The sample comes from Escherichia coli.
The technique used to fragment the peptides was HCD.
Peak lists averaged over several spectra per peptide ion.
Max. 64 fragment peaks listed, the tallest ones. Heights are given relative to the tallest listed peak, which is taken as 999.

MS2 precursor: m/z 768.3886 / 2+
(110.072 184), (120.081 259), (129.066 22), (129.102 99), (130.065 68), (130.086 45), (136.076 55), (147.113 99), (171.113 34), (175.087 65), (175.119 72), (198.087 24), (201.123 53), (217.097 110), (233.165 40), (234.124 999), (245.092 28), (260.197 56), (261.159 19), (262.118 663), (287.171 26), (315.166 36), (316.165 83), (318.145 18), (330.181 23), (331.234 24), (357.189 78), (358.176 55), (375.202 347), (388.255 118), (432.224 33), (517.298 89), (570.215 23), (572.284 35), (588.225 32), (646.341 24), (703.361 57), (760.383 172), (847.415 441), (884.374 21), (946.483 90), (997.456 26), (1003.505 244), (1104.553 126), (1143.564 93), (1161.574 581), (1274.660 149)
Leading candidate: NFIGTGVSGGEEGALK (99%)
Elemental formula: C66H106N18O24
Monoisotopic mass: 1534.7627 Da
Explained intensity: 85%
Backbone bonds with an ion: 14 of 15
Taxon: Escherichia coli
Annotated peaks: 234.124: a(2) | 262.118: b(2) | 1161.574: y(13) | 847.415: y(9) | 375.202: b(3) | 120.081: imm F | 1003.505: y(11) | 760.383: y(8) | 1274.660: y(14) | 1104.553: y(12) | 388.255: y(4) | 129.102: y(1)-H2O | 147.113: y(1) | 1143.564: y(13)-H2O | 946.483: y(10) | 517.298: y(5) | 357.189: b(3)-H2O | 703.361: y(7) | 260.197: y(2) | 358.176: b(3)-NH3 | 130.086: y(1)-NH3 | 233.165: int(FI-CO) | 315.166: int(GTGV) | 572.284: b(6)-H2O | 171.113: int(IG) | 432.224: b(4) | 245.092: b(2)-NH3 | 646.341: y(6) | 331.234: y(3) | 129.066: int(GA) | 261.159: int(FI)